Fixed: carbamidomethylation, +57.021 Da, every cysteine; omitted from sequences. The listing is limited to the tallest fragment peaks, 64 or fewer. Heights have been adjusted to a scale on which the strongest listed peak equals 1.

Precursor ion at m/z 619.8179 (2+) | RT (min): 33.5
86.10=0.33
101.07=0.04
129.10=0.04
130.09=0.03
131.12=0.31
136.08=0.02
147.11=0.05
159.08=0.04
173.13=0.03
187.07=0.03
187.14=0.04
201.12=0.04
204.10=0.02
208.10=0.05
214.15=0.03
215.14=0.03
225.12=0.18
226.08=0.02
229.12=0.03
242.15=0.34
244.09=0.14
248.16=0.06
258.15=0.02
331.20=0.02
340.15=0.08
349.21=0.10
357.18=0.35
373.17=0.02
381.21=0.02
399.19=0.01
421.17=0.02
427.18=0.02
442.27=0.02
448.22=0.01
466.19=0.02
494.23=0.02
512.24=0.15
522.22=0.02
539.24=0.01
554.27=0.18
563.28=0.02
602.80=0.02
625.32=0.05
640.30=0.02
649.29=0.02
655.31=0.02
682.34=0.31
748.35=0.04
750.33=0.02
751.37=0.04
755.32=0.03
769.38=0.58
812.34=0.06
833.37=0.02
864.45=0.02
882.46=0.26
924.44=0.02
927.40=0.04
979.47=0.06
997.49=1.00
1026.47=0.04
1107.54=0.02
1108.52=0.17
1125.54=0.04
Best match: LQDLSGLM(+31.99)TTK (confidence 0.90)
PTMs: dioxidation on M8
Molecular formula: C51H91N13O20S
Calculated mass: 1237.6224 Da
Precursor mass error: -0.9 ppm
Intensity explained: 82%
Measured neutral mass: 1237.621 Da
Order taken from the database: none
Peaks accounted for: 86.10 imm(L/I) | 101.07 imm(Q) | 129.10 y1-H2O | 130.09 y1-NH3 | 147.11 y1 | 173.13 internal LS-CO | 201.12 internal LS | 214.15 a2 | 225.12 b2-NH3 | 229.12 internal DL | 242.15 b2 | 244.09 internal QD | 248.16 y2 | 258.15 internal LSG | 331.20 y3-H2O | 340.15 b3-NH3 | 349.21 y3 | 357.18 b3 | 373.17 internal DLSG | 421.17 internal SGLM(+31.99) | 494.23 y4-H2O | 512.24 y4 | 554.27 y10-H2O++ | 563.28 y10++ | 625.32 y5 | 682.34 y6 | 751.37 y7-H2O | 769.38 y7 | 864.45 y8-H2O | 882.46 y8 | 979.47 y9-H2O | 997.49 y9 | 1107.54 y10-H2O | 1108.52 y10-NH3 | 1125.54 y10

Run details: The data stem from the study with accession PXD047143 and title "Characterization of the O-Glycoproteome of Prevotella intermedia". The biological material was derived from Prevotella intermedia ATCC 25611 = DSM 20706. The sample: strain: ATCC 25611. Peptides were produced with trypsin as the protease. Instrument = Orbitrap Fusion Lumos.